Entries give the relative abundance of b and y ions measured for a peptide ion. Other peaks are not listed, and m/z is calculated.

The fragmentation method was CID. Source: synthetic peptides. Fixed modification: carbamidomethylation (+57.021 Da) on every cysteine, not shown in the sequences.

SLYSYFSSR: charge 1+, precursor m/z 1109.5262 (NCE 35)
	(659.315, 100) <y5>
	(909.410, 73) <y7>
	(746.347, 69) <y6>
	(496.251, 44) <y4>
	(761.350, 35) <b6>
	(614.282, 32) <b5>
	(349.183, 24) <y3>
	(451.219, 24) <b4>
	(848.383, 21) <b7>
	(364.187, 20) <b3>
	(1022.494, 19) <y8>
	(935.415, 12) <b8>

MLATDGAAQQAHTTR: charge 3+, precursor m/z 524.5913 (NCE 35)
	(664.321, 100) <y13^2+>
	(720.863, 25) <y14^2+>
	(628.803, 22) <y12^2+>
	(245.132, 15) <b2>
	(578.279, 10) <y11^2+>
	(316.169, 6) <b3>
	(456.736, 3) <y8^2+>
	(713.369, 2) <y6>
	(492.254, 2) <y9^2+>
	(514.273, 2) <y4>
	(417.217, 2) <b4>
	(585.310, 1) <y5>
	(532.244, 1) <b5>
	(377.214, 1) <y3>
	(421.217, 1) <y7^2+>
	(660.302, 1) <b7>
	(841.427, 1) <y7>
	(589.265, 1) <b6>
	(276.167, 1) <y2>
	(357.188, 1) <y6^2+>
	(189.111, 1) <y3^2+>
	(859.398, 1) <b9>
	(731.339, 1) <b8>
	(598.280, 1) <b12^2+>
	(912.465, 1) <y8>
	(175.119, 1) <y1>
	(699.328, 1) <b14^2+>
	(293.159, 1) <y5^2+>
	(520.765, 1) <y10^2+>
	(257.640, 1) <y4^2+>
	(983.502, 1) <y9>
	(987.456, 1) <b10>
	(1040.523, 1) <y10>
	(1155.550, 1) <y11>

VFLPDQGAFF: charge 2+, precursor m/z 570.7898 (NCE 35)
	(781.352, 100) <y7>
	(360.228, 52) <b3>
	(975.493, 44) <b9>
	(313.155, 42) <y2>
	(247.144, 36) <b2>
	(828.425, 33) <b8>
	(457.281, 28) <b4>
	(700.366, 21) <b6>
	(441.213, 19) <y4>
	(166.086, 12) <y1>
	(684.299, 6) <y6>
	(757.388, 2) <b7>
	(894.436, 2) <y8>
	(384.192, 1) <y3>
	(1041.504, 1) <y9>

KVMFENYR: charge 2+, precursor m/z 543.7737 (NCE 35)
	(859.377, 100) <y6>
	(958.445, 73) <y7>
	(479.726, 24) <y7^2+>
	(228.171, 10) <b2>
	(430.192, 8) <y6^2+>
	(175.119, 7) <y1>
	(375.186, 6) <b6^2+>
	(912.428, 6) <b7>
	(452.225, 3) <y3>
	(506.280, 2) <b4>
	(359.211, 1) <b3>
	(635.322, 1) <b5>
	(728.336, 1) <y5>
	(581.268, 1) <y4>
	(338.182, 1) <y2>
	(749.365, 1) <b6>
	(364.672, 1) <y5^2+>
	(291.138, 1) <y4^2+>
	(318.165, 1) <b5^2+>

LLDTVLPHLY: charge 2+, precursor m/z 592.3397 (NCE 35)
	(642.361, 100) <y5>
	(529.277, 75) <y4>
	(957.504, 66) <y8>
	(542.318, 59) <b5>
	(655.403, 40) <b6>
	(741.429, 21) <y6>
	(227.175, 17) <b2>
	(842.477, 16) <y7>
	(342.202, 13) <b3>
	(443.250, 12) <b4>
	(432.224, 10) <y3>
	(501.803, 6) <b9^2+>
	(535.798, 2) <y9^2+>
	(479.256, 2) <y8^2+>
	(1070.588, 2) <y9>
	(889.514, 2) <b8>
	(1002.598, 2) <b9>
	(752.455, 1) <b7>
	(295.165, 1) <y2>
	(445.261, 1) <b8^2+>
	(182.081, 1) <y1>
	(371.218, 1) <y6^2+>
	(421.742, 1) <y7^2+>

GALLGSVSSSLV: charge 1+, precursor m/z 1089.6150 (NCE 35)
	(972.536, 100) <b11>
	(735.388, 38) <y8>
	(591.335, 36) <y6>
	(859.452, 35) <b10>
	(848.472, 35) <y9>
	(961.556, 29) <y10>
	(598.356, 22) <b7>
	(678.367, 22) <y7>
	(685.388, 21) <b8>
	(772.420, 21) <b9>
	(492.266, 5) <y5>
	(499.287, 4) <b6>
	(412.255, 3) <b5>
	(355.234, 2) <b4>
	(405.234, 1) <y4>
	(1032.594, 1) <y11>

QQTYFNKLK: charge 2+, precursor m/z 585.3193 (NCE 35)
	(913.514, 100) <y7>
	(649.403, 54) <y5>
	(812.466, 47) <y6>
	(512.267, 38) <b8^2+>
	(502.335, 29) <y4>
	(521.235, 26) <b4>
	(521.290, 26) <y8^2+>
	(1023.526, 24) <b8>
	(457.261, 24) <y7^2+>
	(260.197, 20) <y2>
	(257.124, 19) <b2>
	(1041.573, 14) <y8>
	(388.292, 10) <y3>
	(910.442, 9) <b7>
	(325.205, 7) <y5^2+>
	(358.172, 5) <b3>
	(668.304, 4) <b5>
	(782.347, 2) <b6>

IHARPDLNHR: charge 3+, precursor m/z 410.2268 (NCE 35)
	(489.765, 100) <y8^2+>
	(251.150, 25) <b2>
	(558.294, 20) <y9^2+>
	(527.781, 7) <b9^2+>
	(345.688, 7) <b6^2+>
	(539.305, 5) <y4>
	(175.119, 4) <y1>
	(454.246, 3) <y7^2+>
	(376.196, 3) <y6^2+>
	(402.230, 2) <b7^2+>
	(322.187, 2) <b3>
	(270.156, 1) <y4^2+>
	(426.221, 1) <y3>
	(751.385, 1) <y6>
	(312.178, 1) <y2>
	(478.288, 1) <b4>
	(690.368, 1) <b6>
	(239.648, 1) <b4^2+>
	(917.495, 1) <b8>
	(803.452, 1) <b7>
	(288.174, 1) <b5^2+>
	(654.332, 1) <y5>
	(156.593, 1) <y2^2+>

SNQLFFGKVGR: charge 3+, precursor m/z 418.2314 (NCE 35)
	(526.306, 100) <y9^2+>
	(462.277, 52) <y8^2+>
	(405.735, 49) <y7^2+>
	(332.200, 19) <y6^2+>
	(202.082, 13) <b2>
	(583.327, 6) <y10^2+>
	(258.666, 6) <y5^2+>
	(330.141, 5) <b3>
	(331.209, 4) <y3>
	(443.225, 3) <b4>
	(232.140, 2) <y2>
	(590.293, 2) <b5>
	(511.277, 1) <b9^2+>
	(516.325, 1) <y5>
	(175.119, 1) <y1>
	(461.743, 1) <b8^2+>
	(230.156, 1) <y4^2+>
	(663.394, 1) <y6>
	(810.462, 1) <y7>
	(737.362, 1) <b6>
	(166.108, 1) <y3^2+>
	(459.304, 1) <y4>
	(922.478, 1) <b8>
	(923.546, 1) <y8>
	(794.383, 1) <b7>

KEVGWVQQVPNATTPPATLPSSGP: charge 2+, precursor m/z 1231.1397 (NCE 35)
	(923.483, 100) <y10>
	(1054.568, 90) <b9>
	(1407.711, 75) <y15>
	(1538.796, 59) <b14>
	(444.209, 17) <y5>
	(1024.531, 12) <y11>
	(1437.749, 11) <b13>
	(955.500, 9) <b8>
	(699.382, 7) <b6>
	(1125.579, 7) <y12>
	(1336.701, 7) <b12>
	(1173.608, 7) <b23^2+>
	(1506.780, 6) <y16>
	(557.293, 5) <y6>
	(827.441, 5) <b7>
	(1009.539, 5) <b19^2+>
	(1904.986, 4) <b18>
	(1635.849, 3) <b15>
	(1265.664, 3) <b11>
	(1803.939, 3) <b17>
	(826.430, 3) <y9>
	(1196.616, 3) <y13>
	(1145.097, 3) <b22^2+>
	(1151.621, 3) <b10>
	(1762.897, 3) <y18>
	(658.341, 2) <y7>
	(1634.838, 2) <y17>
	(600.314, 2) <b5>
	(1861.965, 1) <y19>
	(1101.581, 1) <b21^2+>
	(1058.065, 1) <b20^2+>
	(1310.659, 1) <y14>
	(952.997, 1) <b18^2+>
	(902.473, 1) <b17^2+>
	(729.378, 1) <y8>
	(414.235, 1) <b4>
	(357.213, 1) <b3>
	(1732.902, 1) <b16>
	(668.854, 1) <b12^2+>
	(347.156, 1) <y4>
	(719.378, 1) <b13^2+>
	(818.428, 1) <b15^2+>